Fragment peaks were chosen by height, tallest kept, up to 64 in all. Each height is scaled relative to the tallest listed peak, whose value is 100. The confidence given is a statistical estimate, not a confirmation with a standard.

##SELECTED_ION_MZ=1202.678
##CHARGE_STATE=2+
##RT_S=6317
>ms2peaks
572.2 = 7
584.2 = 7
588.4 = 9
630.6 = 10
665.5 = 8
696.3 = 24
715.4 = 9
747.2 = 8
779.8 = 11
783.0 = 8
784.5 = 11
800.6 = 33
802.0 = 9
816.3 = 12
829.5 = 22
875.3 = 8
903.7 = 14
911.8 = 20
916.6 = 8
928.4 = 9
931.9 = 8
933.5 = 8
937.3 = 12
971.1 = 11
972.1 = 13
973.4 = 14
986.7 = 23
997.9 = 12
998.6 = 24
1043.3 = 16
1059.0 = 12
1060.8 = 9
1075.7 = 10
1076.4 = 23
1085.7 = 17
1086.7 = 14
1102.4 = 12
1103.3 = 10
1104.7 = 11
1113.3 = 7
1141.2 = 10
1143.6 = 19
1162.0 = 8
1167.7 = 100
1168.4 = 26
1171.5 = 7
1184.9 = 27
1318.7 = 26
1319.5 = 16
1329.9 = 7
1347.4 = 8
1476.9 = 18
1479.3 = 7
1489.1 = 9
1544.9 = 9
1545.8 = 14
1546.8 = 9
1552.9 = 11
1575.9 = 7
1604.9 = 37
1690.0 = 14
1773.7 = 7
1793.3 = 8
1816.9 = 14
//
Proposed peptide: [+229.1629]-IQLMNSGIGWFQPDVLK[+229.1629]
Conf.: 99%
Molecular formula: C106[13C]8H180N24[15N]2O28S
Backbone bonds with an ion: 9 of 16
Order taken from the database: I1-M4, G7-I8, P13-D14, V15-K17
Fragment ions:
- 588.4: y3
- 715.4: b4
- 800.6: y5
- 829.5: b5
- 916.6: b6
- 1075.7: y7
- 1086.7: b8
- 1143.6: b9
- 1318.7: y9
- 1319.5: y9+i
- 1329.9: b10
- 1476.9: b11
- 1575.9: y12
- 1604.9: b12
- 1690.0: y13
- 1816.9: b14

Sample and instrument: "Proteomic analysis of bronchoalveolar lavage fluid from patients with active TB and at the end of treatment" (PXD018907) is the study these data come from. Sampled organism(s): Homo sapiens. Experimental condition: material: bronchoalveolar lavage fluid supernatant; mixed groups: active TB pretreatment and end of treatment in one TMT set; extract: albumin and IgG depleted, C18 StageTip fractionated peptides; fraction: fraction 9. Proteins were proteolysed with trypsin. Spectra were acquired by CID fragmentation; the instrument was Orbitrap Fusion Lumos. The fragment scans are low resolution (about ±0.5 m/z).